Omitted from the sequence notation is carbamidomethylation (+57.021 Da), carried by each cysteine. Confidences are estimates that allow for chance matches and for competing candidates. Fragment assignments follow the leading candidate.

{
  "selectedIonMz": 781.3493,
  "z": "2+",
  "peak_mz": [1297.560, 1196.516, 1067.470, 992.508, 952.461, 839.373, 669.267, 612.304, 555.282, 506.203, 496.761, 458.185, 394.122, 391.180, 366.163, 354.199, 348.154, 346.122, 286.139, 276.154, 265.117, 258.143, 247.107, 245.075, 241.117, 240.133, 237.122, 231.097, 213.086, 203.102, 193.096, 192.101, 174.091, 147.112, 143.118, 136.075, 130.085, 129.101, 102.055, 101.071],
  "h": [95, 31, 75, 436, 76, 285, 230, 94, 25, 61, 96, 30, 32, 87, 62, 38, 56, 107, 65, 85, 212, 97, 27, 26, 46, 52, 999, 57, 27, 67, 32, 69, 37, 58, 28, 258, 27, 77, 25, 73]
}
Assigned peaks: y1+ +K 147.112, y2+ +E 276.154, y3+ +D 391.180, y4+ +D 506.203, y5+ +Y 669.267, y7+ +GI 839.373, y8+ +L 952.461, y10+ +ED 1196.516, y1-H2O+ 129.101, y1-NH3+ 130.085, y2-H2O+ 258.143, a1+ 102.055, internal DLG 286.139, internal YDD 394.122, immonium Y 136.075
Putative peptide: EHVEDLGIYDDEK
Confidence: 0.90
PTMs: none | Monoisotopic mass: 1560.6944 Da | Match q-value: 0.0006 | Protein match: Glucose-inactivated glycerol proton symporter (DASC09_011090, A0AAV5QGJ2) | Location: 510-522 | Observed mass: 1560.684 Da | Order not fixed by the main ion series: E1-V3, E4-D5, G7-I8

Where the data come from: Proteins were proteolysed with trypsin. Acquisition instrument: Q Exactive. The software merged each recognised isotope cluster into one peak at charge 1.